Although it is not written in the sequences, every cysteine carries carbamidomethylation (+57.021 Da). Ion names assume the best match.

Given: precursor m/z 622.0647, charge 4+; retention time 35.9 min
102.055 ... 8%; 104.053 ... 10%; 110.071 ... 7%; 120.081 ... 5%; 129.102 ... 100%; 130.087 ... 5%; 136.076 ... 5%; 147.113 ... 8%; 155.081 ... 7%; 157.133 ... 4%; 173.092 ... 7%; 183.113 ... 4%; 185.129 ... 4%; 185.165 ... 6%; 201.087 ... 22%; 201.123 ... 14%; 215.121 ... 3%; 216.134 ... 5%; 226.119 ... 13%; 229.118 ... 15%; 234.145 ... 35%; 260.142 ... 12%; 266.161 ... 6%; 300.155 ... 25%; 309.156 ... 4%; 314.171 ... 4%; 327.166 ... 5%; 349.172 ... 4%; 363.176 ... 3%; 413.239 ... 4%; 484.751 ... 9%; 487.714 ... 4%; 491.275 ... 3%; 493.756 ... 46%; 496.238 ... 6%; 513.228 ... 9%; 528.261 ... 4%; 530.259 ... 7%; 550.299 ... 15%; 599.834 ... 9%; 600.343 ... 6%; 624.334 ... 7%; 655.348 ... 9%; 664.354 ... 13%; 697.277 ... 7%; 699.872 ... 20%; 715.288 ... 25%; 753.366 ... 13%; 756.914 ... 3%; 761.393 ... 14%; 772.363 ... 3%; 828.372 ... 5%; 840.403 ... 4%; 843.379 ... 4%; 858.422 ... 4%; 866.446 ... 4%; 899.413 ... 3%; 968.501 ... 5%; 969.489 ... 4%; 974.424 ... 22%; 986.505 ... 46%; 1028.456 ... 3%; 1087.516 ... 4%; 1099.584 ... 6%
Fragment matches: [(147.113, "y(1)"), (234.145, "y(2)"), (349.172, "y(3)"), (496.238, "y(4)"), (624.334, "y(5)"), (761.393, "y(6)"), (986.505, "y(8)"), (493.756, "y(8)²⁺"), (1099.584, "y(9)"), (550.299, "y(9)²⁺"), (599.834, "y(10)²⁺"), (664.354, "y(11)²⁺"), (699.872, "y(12)²⁺"), (260.142, "b(2)"), (772.363, "b(8)"), (974.424, "b(10)"), (487.714, "b(10)²⁺"), (1087.516, "b(11)"), (129.102, "y(1)-H2O"), (130.087, "y(1)-NH3"), (216.134, "y(2)-H2O"), (968.501, "y(8)-H2O"), (484.751, "y(8)-H2O²⁺"), (655.348, "y(11)-H2O²⁺"), (155.081, "int. PG"), (157.133, "int. LA-CO"), (173.092, "int. AT"), (185.129, "int. LA"), (201.087, "int. AE"), (201.123, "int. DL-CO"), (226.119, "int. PQ"), (229.118, "int. DL"), (266.161, "int. HK"), (300.155, "int. DLA"), (314.171, "int. LAE"), (327.166, "int. PGAT"), (363.176, "int. PQH"), (413.239, "int. LAEV"), (491.275, "int. PQHK"), (513.228, "int. PGATGE"), (753.366, "int. PQHKFD"), (102.055, "imm E"), (104.053, "imm M"), (110.071, "imm H"), (120.081, "imm F")]
Best candidate: MKPGATGESDLAEVLPQHKFDSK
Posterior probability: 0.99
Could also be: none in contention
PTMs: none
Monoisotopic mass: 2484.2319 Da
Intensity explained: 85%
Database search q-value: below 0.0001
Source protein: Acyl-CoA dehydrogenase family member 11 (ACAD11, Q709F0)
Location: 1-23
Taxon: Homo sapiens
Observed mass: 2484.230 Da
Order not fixed by the main ion series: M1-K2, P3-E8, S9-D10, P16-Q17

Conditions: This sample is of Homo sapiens origin. Sample conditions: treatment: untreated. Cleavage enzyme: trypsin. Instrument: Orbitrap Exploris 240 (fragmentation by HCD).